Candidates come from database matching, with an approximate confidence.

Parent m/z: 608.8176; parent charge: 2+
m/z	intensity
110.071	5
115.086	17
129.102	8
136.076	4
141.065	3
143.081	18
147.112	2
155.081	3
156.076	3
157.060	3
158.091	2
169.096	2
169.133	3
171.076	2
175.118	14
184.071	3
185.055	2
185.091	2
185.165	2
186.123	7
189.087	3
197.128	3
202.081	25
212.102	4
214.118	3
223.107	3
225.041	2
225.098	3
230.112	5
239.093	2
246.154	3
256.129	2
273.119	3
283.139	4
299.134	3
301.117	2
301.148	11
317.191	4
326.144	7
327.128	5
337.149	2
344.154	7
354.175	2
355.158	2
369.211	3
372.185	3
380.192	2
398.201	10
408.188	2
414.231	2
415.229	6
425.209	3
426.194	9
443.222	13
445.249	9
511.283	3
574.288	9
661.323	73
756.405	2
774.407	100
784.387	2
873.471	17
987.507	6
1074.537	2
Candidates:
- AASNVISEQAAR	0.99
Modified residues: none | Molecular formula: C49H85N17O19 | Error: -0.1 ppm | Precursor neutral mass: 1215.621 Da
Fragment annotation: a2 at 115.086; b2 at 143.081; y1-NH3 at 158.091; y1 at 175.118; internal SN-H2O at 184.071; internal NV-CO at 186.123; internal SN at 202.081; b3-H2O at 212.102; internal NV at 214.118; b3 at 230.112; y2 at 246.154; internal ASN at 273.119; internal SNV-H2O at 283.139; internal SNV at 301.148; y3 at 317.191; b4-H2O at 326.144; b4-NH3 at 327.128; b4 at 344.154; internal ASNV at 372.185; internal SNVI at 414.231; a5 at 415.229; b5-H2O at 425.209; b5-NH3 at 426.194; b5 at 443.222; y4 at 445.249; y5 at 574.288; y6 at 661.323; y7 at 774.407; y8 at 873.471; y9 at 987.507; y10 at 1074.537

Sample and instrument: Proteins were cut into peptides with trypsin. The experiment used Q Exactive as its mass spectrometer. Fragments with a clear isotope pattern were recalculated as singly charged ions.